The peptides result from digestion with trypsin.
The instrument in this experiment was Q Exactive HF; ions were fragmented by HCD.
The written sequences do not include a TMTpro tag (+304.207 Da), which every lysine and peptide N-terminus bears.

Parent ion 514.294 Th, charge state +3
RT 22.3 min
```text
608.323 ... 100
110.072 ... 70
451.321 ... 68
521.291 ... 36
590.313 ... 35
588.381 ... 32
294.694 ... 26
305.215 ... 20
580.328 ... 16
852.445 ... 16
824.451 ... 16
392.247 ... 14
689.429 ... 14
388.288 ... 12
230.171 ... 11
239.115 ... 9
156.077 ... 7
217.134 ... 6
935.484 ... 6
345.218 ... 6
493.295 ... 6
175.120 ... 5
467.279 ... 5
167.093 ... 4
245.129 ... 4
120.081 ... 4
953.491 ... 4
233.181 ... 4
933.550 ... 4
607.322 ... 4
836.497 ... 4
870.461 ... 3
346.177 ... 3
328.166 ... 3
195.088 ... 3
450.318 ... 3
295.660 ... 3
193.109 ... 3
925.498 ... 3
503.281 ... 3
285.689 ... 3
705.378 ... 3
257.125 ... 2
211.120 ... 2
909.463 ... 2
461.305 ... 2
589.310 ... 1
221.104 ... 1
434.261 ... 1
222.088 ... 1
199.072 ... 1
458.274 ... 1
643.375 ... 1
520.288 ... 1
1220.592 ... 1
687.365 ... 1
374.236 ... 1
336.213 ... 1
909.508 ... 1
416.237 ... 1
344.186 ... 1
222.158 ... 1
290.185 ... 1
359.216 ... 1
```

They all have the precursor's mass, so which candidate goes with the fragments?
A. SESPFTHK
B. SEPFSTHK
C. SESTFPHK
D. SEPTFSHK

The answer is A. Matched ions (b and y): 14 for A, 9 for B, 9 for C and 6 for D.

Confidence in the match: 99%
Fragment annotation: 110.072 is H immonium, 120.081 is F immonium, 211.120 is int TH-28, 217.134 is int PF-28, 221.104 is int TH-18, 239.115 is int TH, 245.129 is int PF, 294.694 is y2(2+), 305.215 is whole tag, 328.166 is int PFT-18, 336.213 is y3-18(2+), 345.218 is y3(2+), 346.177 is int PFT, 392.247 is b1, 451.321 is y1, 458.274 is y5-18(2+), 467.279 is y5(2+), 493.295 is a2, 503.281 is b2-18, 521.291 is b2, 580.328 is a3, 588.381 is y2, 590.313 is b3-18, 608.323 is b3, 687.365 is b4-18, 689.429 is y3, 705.378 is b4, 824.451 is a5, 836.497 is y4, 852.445 is b5, 925.498 is a6, 933.550 is y5, 935.484 is b6-18, 953.491 is b6